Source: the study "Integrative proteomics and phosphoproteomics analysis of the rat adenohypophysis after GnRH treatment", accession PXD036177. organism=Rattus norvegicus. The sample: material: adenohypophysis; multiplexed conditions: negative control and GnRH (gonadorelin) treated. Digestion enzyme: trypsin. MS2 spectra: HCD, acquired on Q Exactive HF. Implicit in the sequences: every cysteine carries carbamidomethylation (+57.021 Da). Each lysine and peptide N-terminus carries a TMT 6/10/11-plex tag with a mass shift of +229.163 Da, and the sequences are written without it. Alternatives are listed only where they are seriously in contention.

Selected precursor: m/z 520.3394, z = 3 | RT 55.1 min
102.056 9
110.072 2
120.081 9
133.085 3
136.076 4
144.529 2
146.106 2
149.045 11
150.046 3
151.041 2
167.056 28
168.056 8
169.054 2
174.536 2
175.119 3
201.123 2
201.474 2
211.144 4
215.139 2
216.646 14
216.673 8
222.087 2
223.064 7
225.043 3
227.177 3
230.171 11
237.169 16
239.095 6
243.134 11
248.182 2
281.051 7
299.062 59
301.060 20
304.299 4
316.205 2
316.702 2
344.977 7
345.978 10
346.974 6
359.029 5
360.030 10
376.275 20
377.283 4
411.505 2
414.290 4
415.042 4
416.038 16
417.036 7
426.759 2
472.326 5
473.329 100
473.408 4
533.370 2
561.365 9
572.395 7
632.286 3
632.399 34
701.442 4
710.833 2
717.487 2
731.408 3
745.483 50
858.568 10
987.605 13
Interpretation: ALFALLEVPK (0.99)
PTMs: only the fixed ones
Formula: C70[13C]8H129N13[15N]2O17
Theoretical neutral mass: 1557.9900 Da
Precursor mass error: +4.1 ppm
Matched intensity: 51%
Bonds covered: 8 of 9
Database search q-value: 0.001
Neutral mass: 1557.996 Da
Residues the ladder does not order: A1-L2
Annotation:
102.056 9 immonium E
110.072 2 ?
120.081 9 immonium F
133.085 3 ?
136.076 4 ?
144.529 2 ?
146.106 2 ?
149.045 11 ?
150.046 3 ?
151.041 2 ?
167.056 28 ?
168.056 8 ?
169.054 2 ?
174.536 2 ?
175.119 3 ?
201.123 2 ?
201.474 2 ?
211.144 4 ?
215.139 2 internal LE-28
216.646 14 ?
216.673 8 ?
222.087 2 ?
223.064 7 ?
225.043 3 ?
227.177 3 internal LL
230.171 11 intact tag
237.169 16 y2^2
239.095 6 ?
243.134 11 internal LE
248.182 2 ?
281.051 7 ?
299.062 59 ?
301.060 20 ?
304.299 4 ?
316.205 2 ?
316.702 2 ?
344.977 7 ?
345.978 10 ?
346.974 6 ?
359.029 5 ?
360.030 10 ?
376.275 20 y1
377.283 4 ?
411.505 2 ?
414.290 4 b2
415.042 4 ?
416.038 16 ?
417.036 7 ?
426.759 2 ?
472.326 5 ?
473.329 100 y2
473.408 4 ?
533.370 2 a3
561.365 9 b3
572.395 7 y3
632.286 3 ?
632.399 34 b4
701.442 4 y4
710.833 2 ?
717.487 2 a5
731.408 3 ?
745.483 50 b5
858.568 10 b6
987.605 13 b7